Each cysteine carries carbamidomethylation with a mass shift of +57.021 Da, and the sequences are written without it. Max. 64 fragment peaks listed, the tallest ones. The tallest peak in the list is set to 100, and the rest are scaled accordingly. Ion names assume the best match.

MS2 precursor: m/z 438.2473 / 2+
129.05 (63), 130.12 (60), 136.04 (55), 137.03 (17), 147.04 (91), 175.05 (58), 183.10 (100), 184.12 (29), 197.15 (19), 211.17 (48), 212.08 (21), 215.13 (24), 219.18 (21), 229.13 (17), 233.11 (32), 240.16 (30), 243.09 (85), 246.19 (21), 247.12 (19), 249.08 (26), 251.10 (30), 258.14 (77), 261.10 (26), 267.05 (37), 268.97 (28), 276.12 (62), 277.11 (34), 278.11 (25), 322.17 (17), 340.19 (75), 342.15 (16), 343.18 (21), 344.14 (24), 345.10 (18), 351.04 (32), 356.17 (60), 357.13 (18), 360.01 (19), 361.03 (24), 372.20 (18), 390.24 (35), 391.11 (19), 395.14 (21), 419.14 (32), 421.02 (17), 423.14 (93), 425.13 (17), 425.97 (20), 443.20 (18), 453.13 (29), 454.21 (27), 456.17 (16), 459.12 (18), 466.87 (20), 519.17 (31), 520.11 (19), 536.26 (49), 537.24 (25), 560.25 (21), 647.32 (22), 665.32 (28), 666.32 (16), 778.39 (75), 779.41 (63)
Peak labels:
129.05 → y1-H2O
147.04 → y1
183.10 → a2
211.17 → b2
276.12 → y2
322.17 → b3-H2O
340.19 → b3
423.14 → y3
536.26 → y4
647.32 → y5-H2O
665.32 → y5
778.39 → y6
Match: PLELFEK, 0.99
PTMs: none | Precursor error: +0.0 ppm | Backbone bonds with an ion: 6 of 6 | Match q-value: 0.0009 | From protein: Small ribosomal subunit protein uS7 (rpsG, Q118Z4) | Location: 58-64 | Species: Trichodesmium erythraeum | Neutral mass: 874.480 Da

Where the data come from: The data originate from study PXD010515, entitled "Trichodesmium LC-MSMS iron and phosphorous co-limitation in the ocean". Origin (species): Trichodesmium erythraeum IMS101. Conditions of this sample: strain: IMS101. The protein sample was treated with trypsin for digestion. The instrument used was Orbitrap Fusion. MS2 resolution: low (0.5 m/z tolerance).